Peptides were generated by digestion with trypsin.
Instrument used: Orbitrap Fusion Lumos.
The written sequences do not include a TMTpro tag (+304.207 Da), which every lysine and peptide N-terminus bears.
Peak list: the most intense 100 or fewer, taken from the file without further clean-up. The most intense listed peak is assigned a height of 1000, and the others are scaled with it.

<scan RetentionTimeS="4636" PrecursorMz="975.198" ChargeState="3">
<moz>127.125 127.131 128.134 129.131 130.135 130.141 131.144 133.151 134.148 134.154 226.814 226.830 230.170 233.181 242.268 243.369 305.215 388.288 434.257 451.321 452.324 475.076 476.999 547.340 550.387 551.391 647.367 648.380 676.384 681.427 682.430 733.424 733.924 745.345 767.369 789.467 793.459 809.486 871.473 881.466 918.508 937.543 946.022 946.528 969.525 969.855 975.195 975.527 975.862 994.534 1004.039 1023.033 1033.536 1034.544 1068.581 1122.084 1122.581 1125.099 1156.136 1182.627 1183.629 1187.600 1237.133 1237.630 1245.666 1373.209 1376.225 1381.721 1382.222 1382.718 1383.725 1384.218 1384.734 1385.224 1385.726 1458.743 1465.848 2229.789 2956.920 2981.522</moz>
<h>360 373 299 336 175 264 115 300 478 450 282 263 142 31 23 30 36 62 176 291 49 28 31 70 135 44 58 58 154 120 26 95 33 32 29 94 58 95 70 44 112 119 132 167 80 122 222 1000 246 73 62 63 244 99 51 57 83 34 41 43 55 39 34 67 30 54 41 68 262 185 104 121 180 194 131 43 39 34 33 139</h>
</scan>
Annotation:
y1+: 451.321
y2+: 550.387
y3+: 681.427
y4+: 809.486
y6+: 937.543
y7+: 1068.581
y8+: 1182.627
y10+: 1458.743
y11++: 946.022
y16++: 1245.666
b1+: 434.257
b2+: 547.340
b3+: 676.384
b4+: 789.467
b5+: 918.508
b6+: 1033.536
b7+: 1465.848
b7++: 733.424
b9++: 871.473
b14++: 1122.084
b15++: 1187.600
b16++: 1237.133
y12-H2O++: 994.534
parent-NH3+++: 969.525
parent+++: 975.195
whole tag: 305.215
reporter: 127.125
reporter: 127.131
reporter: 128.134
reporter: 129.131
reporter: 130.135
reporter: 130.141
reporter: 131.144
reporter: 133.151
reporter: 134.148
reporter: 134.154
y1+ M+1: 452.324
y2+ M+1: 551.391
y3+ M+1: 682.430
b7++ M+1: 733.924
y11++ M+1: 946.528
parent-NH3+++ M+1: 969.855
b6+ M+1: 1034.544
b14++ M+1: 1122.581
y8+ M+1: 1183.629
b16++ M+1: 1237.630
First choice: EIELEDKFENMGAQMVK 99%
Theoretical neutral mass: 2922.5653 Da | Cleavages seen: 14 of 16 | Precursor neutral mass: 2922.572 Da